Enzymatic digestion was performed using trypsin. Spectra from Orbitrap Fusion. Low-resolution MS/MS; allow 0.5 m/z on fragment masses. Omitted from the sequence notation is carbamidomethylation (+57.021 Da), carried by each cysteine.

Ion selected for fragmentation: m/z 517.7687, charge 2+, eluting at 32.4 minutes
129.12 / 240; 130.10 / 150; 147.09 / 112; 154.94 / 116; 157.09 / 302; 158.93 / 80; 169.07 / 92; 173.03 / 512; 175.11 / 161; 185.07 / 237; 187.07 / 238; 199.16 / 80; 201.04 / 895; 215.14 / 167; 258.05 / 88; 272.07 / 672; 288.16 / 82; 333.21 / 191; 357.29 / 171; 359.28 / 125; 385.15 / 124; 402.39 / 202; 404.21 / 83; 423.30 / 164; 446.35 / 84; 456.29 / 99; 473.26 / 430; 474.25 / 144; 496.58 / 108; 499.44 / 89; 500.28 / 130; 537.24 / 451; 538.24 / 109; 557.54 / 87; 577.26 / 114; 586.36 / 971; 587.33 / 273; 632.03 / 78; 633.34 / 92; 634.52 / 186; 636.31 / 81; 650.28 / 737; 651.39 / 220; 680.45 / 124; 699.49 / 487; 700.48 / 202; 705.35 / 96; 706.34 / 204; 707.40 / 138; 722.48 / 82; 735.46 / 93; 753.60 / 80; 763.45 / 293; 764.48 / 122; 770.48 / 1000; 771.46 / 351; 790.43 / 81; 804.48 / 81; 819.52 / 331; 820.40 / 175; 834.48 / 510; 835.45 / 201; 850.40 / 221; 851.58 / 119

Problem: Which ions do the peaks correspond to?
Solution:
y1-H2O 157.09
a2 173.03
y1 175.11
b2 201.04
b3 272.07
b4 385.15
y3 423.30
y4 537.24
y4 isotope 538.24
y5 650.28
y5 isotope 651.39
y6 763.45
y6 isotope 764.48
y7 834.48
y7 isotope 835.45

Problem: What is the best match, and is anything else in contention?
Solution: AEALLNTM[Oxidation]R
Confidence: very strong, 99%
Next best: none close

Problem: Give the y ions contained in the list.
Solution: y1, y3, y4, y5, y6 and y7.